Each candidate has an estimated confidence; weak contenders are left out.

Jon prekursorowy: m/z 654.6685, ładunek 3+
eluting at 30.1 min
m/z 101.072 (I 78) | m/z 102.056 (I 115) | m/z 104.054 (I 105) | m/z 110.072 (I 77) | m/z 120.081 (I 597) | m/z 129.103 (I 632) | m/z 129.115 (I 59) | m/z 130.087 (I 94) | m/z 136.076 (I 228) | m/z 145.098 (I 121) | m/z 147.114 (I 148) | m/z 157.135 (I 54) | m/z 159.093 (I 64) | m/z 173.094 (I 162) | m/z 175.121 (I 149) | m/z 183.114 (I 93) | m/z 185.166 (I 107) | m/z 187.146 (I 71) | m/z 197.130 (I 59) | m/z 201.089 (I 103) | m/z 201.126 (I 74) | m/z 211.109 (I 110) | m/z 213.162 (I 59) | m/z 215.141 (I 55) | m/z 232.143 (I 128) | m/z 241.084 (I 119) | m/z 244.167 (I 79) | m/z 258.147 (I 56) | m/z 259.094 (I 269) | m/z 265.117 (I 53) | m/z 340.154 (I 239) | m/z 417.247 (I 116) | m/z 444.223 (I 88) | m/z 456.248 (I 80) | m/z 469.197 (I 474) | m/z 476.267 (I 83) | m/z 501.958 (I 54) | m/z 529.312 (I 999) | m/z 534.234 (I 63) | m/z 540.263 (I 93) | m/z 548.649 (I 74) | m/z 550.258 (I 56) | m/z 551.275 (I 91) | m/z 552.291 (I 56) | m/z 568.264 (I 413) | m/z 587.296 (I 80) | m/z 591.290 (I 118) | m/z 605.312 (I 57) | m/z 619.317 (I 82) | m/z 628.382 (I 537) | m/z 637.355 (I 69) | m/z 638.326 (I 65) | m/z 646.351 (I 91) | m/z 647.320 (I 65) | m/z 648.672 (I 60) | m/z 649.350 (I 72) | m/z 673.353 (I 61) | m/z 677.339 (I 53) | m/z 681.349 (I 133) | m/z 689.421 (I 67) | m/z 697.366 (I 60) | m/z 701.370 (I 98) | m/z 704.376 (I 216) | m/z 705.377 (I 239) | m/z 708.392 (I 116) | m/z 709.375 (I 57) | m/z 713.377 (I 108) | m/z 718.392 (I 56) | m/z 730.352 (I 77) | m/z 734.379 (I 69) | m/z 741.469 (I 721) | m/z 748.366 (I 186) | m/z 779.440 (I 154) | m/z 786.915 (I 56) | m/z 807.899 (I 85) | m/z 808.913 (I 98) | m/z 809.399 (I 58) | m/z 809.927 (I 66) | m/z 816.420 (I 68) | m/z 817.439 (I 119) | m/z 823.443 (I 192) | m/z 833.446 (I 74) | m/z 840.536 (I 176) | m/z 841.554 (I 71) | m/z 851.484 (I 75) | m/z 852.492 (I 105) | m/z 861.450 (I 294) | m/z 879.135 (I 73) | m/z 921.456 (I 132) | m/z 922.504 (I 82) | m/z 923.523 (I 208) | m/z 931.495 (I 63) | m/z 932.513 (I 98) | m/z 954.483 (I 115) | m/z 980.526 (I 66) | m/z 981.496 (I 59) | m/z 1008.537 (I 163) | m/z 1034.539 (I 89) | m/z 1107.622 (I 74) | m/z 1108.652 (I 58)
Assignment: FDRDLTLFMDYKAAQK
Probability correct: 99%
Modifications: none
Elemental formula: C89H136N22O26S
Precursor error: +6.1 ppm
Explained intensity: 24%
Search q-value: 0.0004
Neutral mass: 1960.984 Da
Residues whose order the peaks leave open: F1-D4, D10-K12, A13-Q15
Interpreted peaks:
101.072: imm. Q
104.054: imm. M
120.081: imm. F
129.103: y1-H2O
129.115: imm. R
130.087: y1-NH3
136.076: imm. Y
147.114: y1
258.147: y2-NH3
417.247: y4
534.234: b4
551.275: y9(2+)
647.320: b5
648.672: precursor-H2O(3+)
730.352: b6-H2O
748.366: b6
823.443: y7
861.450: b7
954.483: y8
981.496: precursor(2+)

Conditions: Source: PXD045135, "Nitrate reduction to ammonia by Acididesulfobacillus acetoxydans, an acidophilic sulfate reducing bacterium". The sample was sourced from Acididesulfobacillus acetoxydans. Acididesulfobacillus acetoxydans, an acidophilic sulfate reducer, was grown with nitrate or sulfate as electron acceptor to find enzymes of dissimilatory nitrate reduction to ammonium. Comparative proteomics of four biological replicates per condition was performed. Digestion protease: trypsin. Spectra from Orbitrap Exploris 480, fragmentation method HCD.